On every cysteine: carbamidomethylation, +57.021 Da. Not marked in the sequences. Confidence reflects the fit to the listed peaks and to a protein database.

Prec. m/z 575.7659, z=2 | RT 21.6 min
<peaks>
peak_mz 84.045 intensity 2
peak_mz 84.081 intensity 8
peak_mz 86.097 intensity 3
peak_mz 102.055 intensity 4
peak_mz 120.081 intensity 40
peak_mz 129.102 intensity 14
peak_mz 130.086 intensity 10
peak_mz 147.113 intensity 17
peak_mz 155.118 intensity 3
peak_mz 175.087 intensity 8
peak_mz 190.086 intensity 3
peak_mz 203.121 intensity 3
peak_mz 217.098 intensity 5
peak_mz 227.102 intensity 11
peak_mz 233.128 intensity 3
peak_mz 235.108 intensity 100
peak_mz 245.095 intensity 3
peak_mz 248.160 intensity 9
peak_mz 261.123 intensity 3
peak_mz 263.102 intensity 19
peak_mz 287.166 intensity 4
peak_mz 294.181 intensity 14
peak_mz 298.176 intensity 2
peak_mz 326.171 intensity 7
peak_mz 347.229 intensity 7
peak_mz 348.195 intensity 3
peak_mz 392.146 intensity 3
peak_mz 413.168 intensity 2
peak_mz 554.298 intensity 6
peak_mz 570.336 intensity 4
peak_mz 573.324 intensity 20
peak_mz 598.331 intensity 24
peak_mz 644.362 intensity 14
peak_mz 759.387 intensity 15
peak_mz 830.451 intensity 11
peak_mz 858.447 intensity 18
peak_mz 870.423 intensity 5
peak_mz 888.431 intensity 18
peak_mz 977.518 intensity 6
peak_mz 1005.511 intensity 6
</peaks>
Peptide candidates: {"DFEDAPEVTK": 0.99}
PTMs: none
Molecular formula: C50H75N11O20
Monoisotopic mass: 1149.5190 Da
Share of listed intensity explained: 73%
Source protein: Type VI secretion protein (MXAN_4808, Q1D304)
Neutral mass: 1149.517 Da
Fragment ions: 84.045 imm E-H2O, 84.081 imm K-NH3, 102.055 imm E, 120.081 imm F, 129.102 y(1)-H2O, 130.086 y(1)-NH3, 147.113 y(1), 227.102 internal PE, 235.108 a(2), 245.095 b(2)-H2O, 248.160 y(2), 263.102 b(2), 287.166 y(5)(2+), 326.171 internal PEV, 347.229 y(3), 392.146 b(3), 413.168 internal EDAP, 573.324 y(5), 644.362 y(6), 759.387 y(7), 870.423 y(8)-H2O, 888.431 y(8)
Probable co-eluting peptide: RIGAAEPYFK (2+), giving 294.181 y(2), 554.298 y(4), 598.331 b(6), 858.447 b(8), 1005.511 b(9)

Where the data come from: Source organism: Myxococcus xanthus DK 1622. Sample details: strain: DK1622 derivative. The protease used was trypsin. The instrument was Q Exactive.